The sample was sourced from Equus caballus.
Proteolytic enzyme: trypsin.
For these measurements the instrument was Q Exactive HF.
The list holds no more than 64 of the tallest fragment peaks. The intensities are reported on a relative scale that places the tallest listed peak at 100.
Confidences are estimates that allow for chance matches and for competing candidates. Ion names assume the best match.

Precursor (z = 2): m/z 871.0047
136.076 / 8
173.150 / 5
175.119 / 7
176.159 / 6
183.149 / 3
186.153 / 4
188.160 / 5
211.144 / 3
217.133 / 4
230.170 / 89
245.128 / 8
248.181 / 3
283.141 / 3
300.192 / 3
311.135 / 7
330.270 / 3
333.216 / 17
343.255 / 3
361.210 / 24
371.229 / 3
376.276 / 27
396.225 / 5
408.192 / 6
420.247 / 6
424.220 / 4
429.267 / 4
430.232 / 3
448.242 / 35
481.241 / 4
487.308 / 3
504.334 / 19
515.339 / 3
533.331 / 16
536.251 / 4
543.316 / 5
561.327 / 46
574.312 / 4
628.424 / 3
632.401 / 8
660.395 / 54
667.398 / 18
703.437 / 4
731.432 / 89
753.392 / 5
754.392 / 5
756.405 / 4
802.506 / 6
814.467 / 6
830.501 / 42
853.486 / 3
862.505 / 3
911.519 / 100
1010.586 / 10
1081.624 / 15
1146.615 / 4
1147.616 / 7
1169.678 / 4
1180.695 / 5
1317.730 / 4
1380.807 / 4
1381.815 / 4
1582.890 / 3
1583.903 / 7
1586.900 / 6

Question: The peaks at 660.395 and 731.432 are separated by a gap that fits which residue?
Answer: That is a gap of 71.037, so it matches alanine (A) (residue mass 71.037).

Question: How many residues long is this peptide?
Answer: A total of 11 residues.

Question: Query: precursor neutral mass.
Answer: Using (m/z − 1.00728) × 2, the mass is 1739.995 Da.

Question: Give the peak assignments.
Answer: 376.28 -> y1 | 504.33 -> y2 | 667.40 -> y3 | 814.47 -> y4 | 911.52 -> y5 | 1010.59 -> y6 | 1081.62 -> y7 | 1180.70 -> y8 | 1380.81 -> y10 | 361.21 -> b1 | 448.24 -> b2 | 561.33 -> b3 | 660.40 -> b4 | 731.43 -> b5 | 830.50 -> b6 | 487.31 -> y2-NH3 | 430.23 -> b2-H2O | 543.32 -> b3-H2O | 333.22 -> a1 | 420.25 -> a2 | 533.33 -> a3 | 632.40 -> a4 | 703.44 -> a5 | 802.51 -> a6 | 862.51 -> parent-NH3²⁺ | 217.13 -> internal-PF-CO | 245.13 -> internal-PF | 283.14 -> internal-FY-CO | 300.19 -> internal-SLV | 311.14 -> internal-FY | 371.23 -> internal-SLVA | 408.19 -> internal-PFY | 536.25 -> internal-PFYQ | 136.08 -> immonium Y | 230.17 -> cleaved tag | 1381.82 -> y10 13C

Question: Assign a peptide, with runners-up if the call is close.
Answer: (tmt)-MSLVAVPFYQK(tmt) (prob. 99%)

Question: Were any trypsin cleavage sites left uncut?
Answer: No.

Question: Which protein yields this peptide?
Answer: Myomesin 2 (MYOM2, F7AS17), residues 1 to 11.

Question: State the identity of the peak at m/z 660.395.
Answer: Peak at m/z 660.395, assigned b4: the first 4 residues (MSLV), charge 1+.